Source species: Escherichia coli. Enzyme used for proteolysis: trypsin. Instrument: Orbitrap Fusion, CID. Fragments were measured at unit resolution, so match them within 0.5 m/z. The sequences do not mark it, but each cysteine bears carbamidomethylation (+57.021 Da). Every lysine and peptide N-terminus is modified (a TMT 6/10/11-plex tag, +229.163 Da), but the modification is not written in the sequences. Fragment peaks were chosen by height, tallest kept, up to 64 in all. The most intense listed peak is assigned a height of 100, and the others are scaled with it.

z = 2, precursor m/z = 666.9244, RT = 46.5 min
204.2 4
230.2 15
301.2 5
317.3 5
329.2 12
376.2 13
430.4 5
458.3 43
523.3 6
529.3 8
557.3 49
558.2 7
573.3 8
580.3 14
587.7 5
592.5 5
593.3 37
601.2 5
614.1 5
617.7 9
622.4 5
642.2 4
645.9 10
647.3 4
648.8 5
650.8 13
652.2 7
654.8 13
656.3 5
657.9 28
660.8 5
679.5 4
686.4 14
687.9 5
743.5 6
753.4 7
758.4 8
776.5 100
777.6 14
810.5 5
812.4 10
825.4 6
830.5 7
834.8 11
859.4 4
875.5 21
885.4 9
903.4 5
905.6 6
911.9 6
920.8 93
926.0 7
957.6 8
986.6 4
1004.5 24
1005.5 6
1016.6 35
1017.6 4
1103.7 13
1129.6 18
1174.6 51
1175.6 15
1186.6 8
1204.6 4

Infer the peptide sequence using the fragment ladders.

The precursor has m/z 666.9244 and charge 2+, which gives a neutral mass of 1331.834 Da.

The y series is read from the C-terminus and starts from water plus a proton (19.018):
y1 376.2: +357.2 = K(+229.16)
y2 523.3: +147.1 = F
y3 580.3: +57.0 = G
y4 679.5: +99.2 = V
y5 776.5: +97.0 = P
y6 875.5: +99.0 = V
y7 1004.5: +129.0 = E
Last y ion to whole peptide (MH+): 328.3 = V with the terminal +229.16

b ions read from the N-terminal end; the starting point is a proton (1.007):
b1 329.2: +328.2 = V with the terminal +229.16
b2 458.3: +129.1 = E
b3 557.3: +99.0 = V
b5 753.4: +196.1 = a gap, perhaps P + V
b6 810.5: +57.1 = G
b7 957.6: +147.1 = F
Final b -> MH+ less water: 357.2 = K(+229.16)

Match: VEVPVGFK, calculated mass 1331.822 Da.

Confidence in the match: 0.99
Explained peaks:
  301.2 a1
  329.2 b1
  376.2 y1
  430.4 a2
  458.3 b2
  523.3 y2
  529.3 a3
  557.3 b3
  558.2 b3 isotope
  580.3 y3
  657.9 precursor-H2O++
  679.5 y4
  753.4 b5
  776.5 y5
  777.6 y5 isotope
  810.5 b6
  875.5 y6
  957.6 b7
  986.6 y7-H2O
  1004.5 y7
  1005.5 y7 isotope